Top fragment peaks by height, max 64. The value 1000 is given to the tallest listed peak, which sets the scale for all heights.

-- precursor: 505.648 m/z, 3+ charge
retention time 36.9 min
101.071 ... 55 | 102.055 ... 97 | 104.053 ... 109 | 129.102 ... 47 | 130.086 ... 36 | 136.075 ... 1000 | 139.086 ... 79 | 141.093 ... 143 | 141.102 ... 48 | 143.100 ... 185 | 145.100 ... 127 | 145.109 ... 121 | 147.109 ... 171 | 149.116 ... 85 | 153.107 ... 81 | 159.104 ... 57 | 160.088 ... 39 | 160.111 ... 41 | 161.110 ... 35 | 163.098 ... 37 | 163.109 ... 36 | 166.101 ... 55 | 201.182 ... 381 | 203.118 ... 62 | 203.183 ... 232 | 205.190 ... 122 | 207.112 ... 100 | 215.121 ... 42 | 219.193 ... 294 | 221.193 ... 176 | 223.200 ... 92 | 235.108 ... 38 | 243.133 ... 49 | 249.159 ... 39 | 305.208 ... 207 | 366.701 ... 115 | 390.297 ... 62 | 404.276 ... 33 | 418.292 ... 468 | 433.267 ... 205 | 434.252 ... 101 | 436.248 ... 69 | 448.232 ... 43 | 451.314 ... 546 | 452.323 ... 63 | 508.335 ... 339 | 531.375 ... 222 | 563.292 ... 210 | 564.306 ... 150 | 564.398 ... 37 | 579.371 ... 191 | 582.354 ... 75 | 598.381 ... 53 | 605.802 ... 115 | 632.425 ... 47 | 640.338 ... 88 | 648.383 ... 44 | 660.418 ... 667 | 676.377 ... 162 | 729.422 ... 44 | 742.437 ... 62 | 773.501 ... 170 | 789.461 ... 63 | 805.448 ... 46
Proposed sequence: (itraq8)-ILEIYAGK(itraq8)
Posterior probability: 99%
Calculated monoisotopic mass: 1513.9329 Da
Cleavages seen: 7 of 7
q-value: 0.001
Species: Microcystis aeruginosa
Stretches of unproven order: none
Matched peaks: imm Y 136.075 | b3 660.418 | y1 451.314 | b1 418.292 | y2 508.335 | b2 531.375 | whole tag 305.208 | y3 579.371 | b4 773.501 | internal YA-CO 207.112 | imm E 102.055 | y4 742.437 | a1 390.297 | internal LE 243.133 | a3 632.425 | internal YA 235.108

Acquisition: The sample was obtained from Microcystis aeruginosa. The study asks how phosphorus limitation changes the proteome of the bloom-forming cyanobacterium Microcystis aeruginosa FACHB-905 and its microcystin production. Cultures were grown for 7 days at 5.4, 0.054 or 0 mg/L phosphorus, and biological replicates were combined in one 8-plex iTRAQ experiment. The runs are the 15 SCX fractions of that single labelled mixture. Sample details: strain: FACHB-905; material: cells; medium: BG-11 with varied phosphorus; time: 7 days; mixed conditions: phosphorus 5.4 mg/L (2 replicates), 0.054 mg/L (3 replicates), 0 mg/L (3 replicates); fraction: SCX fraction 7. Digest: trypsin. Instrument: Q Exactive HF (fragmentation by HCD).